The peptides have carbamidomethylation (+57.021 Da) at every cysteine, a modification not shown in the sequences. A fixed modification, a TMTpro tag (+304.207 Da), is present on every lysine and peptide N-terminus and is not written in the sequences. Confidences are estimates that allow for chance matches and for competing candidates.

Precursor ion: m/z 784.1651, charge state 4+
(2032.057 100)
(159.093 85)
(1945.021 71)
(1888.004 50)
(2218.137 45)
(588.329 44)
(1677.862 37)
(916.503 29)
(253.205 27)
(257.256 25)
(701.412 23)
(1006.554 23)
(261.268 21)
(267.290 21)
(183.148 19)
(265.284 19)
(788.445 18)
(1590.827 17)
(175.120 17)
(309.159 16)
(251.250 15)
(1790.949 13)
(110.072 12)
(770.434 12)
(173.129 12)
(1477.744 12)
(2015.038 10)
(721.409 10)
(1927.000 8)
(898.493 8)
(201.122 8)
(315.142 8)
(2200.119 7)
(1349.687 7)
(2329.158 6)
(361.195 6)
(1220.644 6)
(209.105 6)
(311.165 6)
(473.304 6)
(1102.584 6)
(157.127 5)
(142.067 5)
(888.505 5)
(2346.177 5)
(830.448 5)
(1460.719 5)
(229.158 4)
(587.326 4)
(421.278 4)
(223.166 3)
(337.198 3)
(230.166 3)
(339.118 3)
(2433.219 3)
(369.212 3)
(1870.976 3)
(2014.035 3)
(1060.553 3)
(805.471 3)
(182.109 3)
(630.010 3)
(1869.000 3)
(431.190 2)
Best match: PADISQWSGPLSLQEVDERPQHALR
Probability correct: 99%
Other contenders: -
Formula: C131[13C]7H218N38[15N]2O43 | Calculated monoisotopic mass: 3132.6277 Da | Error: +1.1 ppm | Explained intensity: 76% | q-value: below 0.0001 | Source protein: Phosphatidylethanolamine-binding protein 1 (Pebp1, A0A8C2MPJ6) | Observed mass: 3132.631 Da | Order not fixed by the main ion series: P1-A2, V16-D17, E18-R19, P20-L24
Peak identities:
y18	2032.057
imm W	159.093
y17	1945.021
y16	1888.004
y19	2218.137
b3	588.329
y14	1677.862
b6	916.503
b4	701.412
y8	1006.554
b5	788.445
y13	1590.827
y1	175.120
y15	1790.949
imm H	110.072
b5-H2O	770.434
internal-IS-CO	173.129
y12	1477.744
y18-NH3	2015.038
y6	721.409
y17-H2O	1927.000
b6-H2O	898.493
internal-IS	201.122
internal-QW	315.142
y19-H2O	2200.119
y11	1349.687
y20-NH3	2329.158
y10	1220.644
internal-HA	209.105
b2	473.304
b7	1102.584
a6	888.505
y20	2346.177
y12-NH3	1460.719
y21	2433.219
y16-NH3	1870.976
y18-H2O	2014.035
y16^3+	630.010

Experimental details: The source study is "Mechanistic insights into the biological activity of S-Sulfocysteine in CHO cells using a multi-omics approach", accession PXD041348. The sample material stems from Cricetulus griseus. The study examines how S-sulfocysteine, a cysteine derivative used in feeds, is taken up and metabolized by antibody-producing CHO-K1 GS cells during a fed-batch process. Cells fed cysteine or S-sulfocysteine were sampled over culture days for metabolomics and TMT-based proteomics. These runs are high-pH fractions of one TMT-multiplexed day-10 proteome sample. Conditions of this sample: run type: fraction series; strain: CHO-K1 GS; material: cells; extract: tryptic peptides, high pH reversed-phase fraction; fraction: fraction 3. The digest was prepared with trypsin. These spectra were measured on timsTOF Pro.